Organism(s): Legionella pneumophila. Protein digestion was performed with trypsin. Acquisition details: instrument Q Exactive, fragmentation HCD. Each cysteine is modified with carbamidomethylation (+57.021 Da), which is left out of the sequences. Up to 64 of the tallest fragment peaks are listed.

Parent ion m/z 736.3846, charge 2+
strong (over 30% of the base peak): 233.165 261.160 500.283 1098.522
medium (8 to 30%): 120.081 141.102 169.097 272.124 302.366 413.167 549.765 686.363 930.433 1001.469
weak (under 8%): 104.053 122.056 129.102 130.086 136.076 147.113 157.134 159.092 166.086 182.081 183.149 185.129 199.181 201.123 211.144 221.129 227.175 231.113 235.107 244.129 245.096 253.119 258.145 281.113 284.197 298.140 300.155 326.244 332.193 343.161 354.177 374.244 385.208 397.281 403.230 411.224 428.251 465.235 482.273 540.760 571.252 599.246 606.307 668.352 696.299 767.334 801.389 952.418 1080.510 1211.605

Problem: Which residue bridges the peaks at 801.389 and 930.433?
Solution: The peaks are 129.044 apart, matching glutamate (E) with residue mass 129.043.

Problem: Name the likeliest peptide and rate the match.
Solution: IFIPAEDWPAGQK
Confidence: 99%

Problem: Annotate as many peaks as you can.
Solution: 261.160 = b2; 1098.522 = y10; 233.165 = a2; 500.283 = y5; 549.765 = y10^2; 686.363 = y6; 120.081 = imm. F; 1001.469 = y9; 930.433 = y8; 169.097 = internal-PA; 141.102 = internal-PA-CO; 413.167 = internal-PAED; 801.389 = y7; 298.140 = internal-PAE; 599.246 = internal-PAEDW; 1211.605 = y11; 374.244 = b3; 147.113 = y1; 332.193 = y3; 129.102 = y1-H2O; 606.307 = y11^2; 354.177 = internal-PAGQ; 211.144 = internal-IP; 1080.510 = y10-H2O; 183.149 = internal-IP-CO; 403.230 = y4; 258.145 = y2-NH3; 130.086 = y1-NH3; 540.760 = y10-H2O^2; 411.224 = internal-IPAE; 696.299 = internal-PAEDWP; 159.092 = imm. W

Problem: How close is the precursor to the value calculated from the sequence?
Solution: theoretical_mz=736.3826; error=+2.7 ppm.